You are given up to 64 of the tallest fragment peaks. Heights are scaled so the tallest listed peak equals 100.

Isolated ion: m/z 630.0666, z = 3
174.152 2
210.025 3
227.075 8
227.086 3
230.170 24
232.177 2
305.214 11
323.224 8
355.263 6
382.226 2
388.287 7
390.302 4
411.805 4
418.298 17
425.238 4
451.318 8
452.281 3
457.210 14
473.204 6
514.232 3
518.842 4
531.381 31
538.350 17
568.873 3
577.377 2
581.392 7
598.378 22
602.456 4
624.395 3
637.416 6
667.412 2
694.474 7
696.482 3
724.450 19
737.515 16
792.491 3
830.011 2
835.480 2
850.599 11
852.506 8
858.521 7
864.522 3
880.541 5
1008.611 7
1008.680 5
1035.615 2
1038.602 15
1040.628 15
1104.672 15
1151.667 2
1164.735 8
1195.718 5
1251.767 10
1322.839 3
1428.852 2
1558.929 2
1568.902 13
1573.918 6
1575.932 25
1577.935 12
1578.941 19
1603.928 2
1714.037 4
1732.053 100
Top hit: (tmtpro)-K(tmtpro)IWQSVSK(tmtpro) [50%]; else (tmtpro)-K(tmtpro)LWQSVSK(tmtpro) [50%]
Fragment assignments under the best match:
y1	451.32
y2	538.35
y3	637.42
y4	724.45
y5	852.51
y7	1151.67
b1	737.52
b2	850.60
b3++	518.84
b4	1164.74
b5	1251.77
y5-NH3	835.48
b6-NH3++	667.41
a3	1008.68
tag ion	305.21

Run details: Proteins were subjected to digestion with trypsin. The instrument used was Orbitrap Exploris 480. The software merged each recognised isotope cluster into one peak at charge 1.